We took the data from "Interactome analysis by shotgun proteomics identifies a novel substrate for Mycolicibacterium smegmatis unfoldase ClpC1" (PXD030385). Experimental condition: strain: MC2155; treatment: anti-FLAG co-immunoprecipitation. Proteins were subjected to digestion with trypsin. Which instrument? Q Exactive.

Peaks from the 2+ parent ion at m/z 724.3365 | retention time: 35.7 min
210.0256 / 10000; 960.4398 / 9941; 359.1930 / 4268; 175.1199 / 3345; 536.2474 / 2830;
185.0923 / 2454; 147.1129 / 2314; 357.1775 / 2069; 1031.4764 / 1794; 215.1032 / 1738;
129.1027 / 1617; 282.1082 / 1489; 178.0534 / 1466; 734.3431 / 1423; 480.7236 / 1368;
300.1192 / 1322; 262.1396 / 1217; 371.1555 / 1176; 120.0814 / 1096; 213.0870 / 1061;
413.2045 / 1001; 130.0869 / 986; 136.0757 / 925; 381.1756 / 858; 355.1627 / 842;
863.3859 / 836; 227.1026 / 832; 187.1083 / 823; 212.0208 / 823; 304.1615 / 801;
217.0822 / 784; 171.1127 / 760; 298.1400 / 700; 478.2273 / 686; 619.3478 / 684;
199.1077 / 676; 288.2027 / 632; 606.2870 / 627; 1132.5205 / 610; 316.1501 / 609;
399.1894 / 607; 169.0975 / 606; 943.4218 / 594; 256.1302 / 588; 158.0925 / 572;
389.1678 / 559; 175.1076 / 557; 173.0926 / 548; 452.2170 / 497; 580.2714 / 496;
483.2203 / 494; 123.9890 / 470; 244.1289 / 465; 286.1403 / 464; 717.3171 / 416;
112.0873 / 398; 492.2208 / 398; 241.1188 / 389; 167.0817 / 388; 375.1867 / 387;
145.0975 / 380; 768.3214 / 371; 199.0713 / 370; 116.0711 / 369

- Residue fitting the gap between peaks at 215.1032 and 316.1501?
  A residue mass of 101.0477, that of threonine (T), matches the observed gap of 101.0469.

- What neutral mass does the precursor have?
  First m/z − 1.00728, then × 2: 1446.658 Da.

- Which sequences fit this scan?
  VDTTAPEQQSTDR [firm]

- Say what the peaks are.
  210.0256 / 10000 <?>; 960.4398 / 9941 <y8>; 359.1930 / 4268 <?>; 175.1199 / 3345 <y1>; 536.2474 / 2830 <?>;
185.0923 / 2454 <?>; 147.1129 / 2314 <?>; 357.1775 / 2069 <?>; 1031.4764 / 1794 <y9>; 215.1032 / 1738 <b2>;
129.1027 / 1617 <?>; 282.1082 / 1489 <?>; 178.0534 / 1466 <?>; 734.3431 / 1423 <y6>; 480.7236 / 1368 <y8++>;
300.1192 / 1322 <?>; 262.1396 / 1217 <?>; 371.1555 / 1176 <?>; 120.0814 / 1096 <?>; 213.0870 / 1061 <?>;
413.2045 / 1001 <?>; 130.0869 / 986 <?>; 136.0757 / 925 <?>; 381.1756 / 858 <?>; 355.1627 / 842 <PEQ internal>;
863.3859 / 836 <y7>; 227.1026 / 832 <?>; 187.1083 / 823 <a2>; 212.0208 / 823 <?>; 304.1615 / 801 <?>;
217.0822 / 784 <?>; 171.1127 / 760 <?>; 298.1400 / 700 <b3-H2O>; 478.2273 / 686 <y4>; 619.3478 / 684 <?>;
199.1077 / 676 <?>; 288.2027 / 632 <?>; 606.2870 / 627 <y5>; 1132.5205 / 610 <y10>; 316.1501 / 609 <b3>;
399.1894 / 607 <b4-H2O>; 169.0975 / 606 <?>; 943.4218 / 594 <y8-NH3>; 256.1302 / 588 <?>; 158.0925 / 572 <y1-NH3>;
389.1678 / 559 <DTTA internal>; 175.1076 / 557 <?>; 173.0926 / 548 <?>; 452.2170 / 497 <?>; 580.2714 / 496 <?>;
483.2203 / 494 <PEQQ internal>; 123.9890 / 470 <?>; 244.1289 / 465 <?>; 286.1403 / 464 <?>; 717.3171 / 416 <y6-NH3>;
112.0873 / 398 <imm. R-NH3>; 492.2208 / 398 <?>; 241.1188 / 389 <?>; 167.0817 / 388 <?>; 375.1867 / 387 <?>;
145.0975 / 380 <?>; 768.3214 / 371 <?>; 199.0713 / 370 <?>; 116.0711 / 369 <?>

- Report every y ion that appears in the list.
  y1, y4, y5, y6, y7, y8, y9 and y10.

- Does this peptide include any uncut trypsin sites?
  No, none.

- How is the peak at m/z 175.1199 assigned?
  That's y1 at m/z 175.1199, in other words the last residue (R), charge 1+.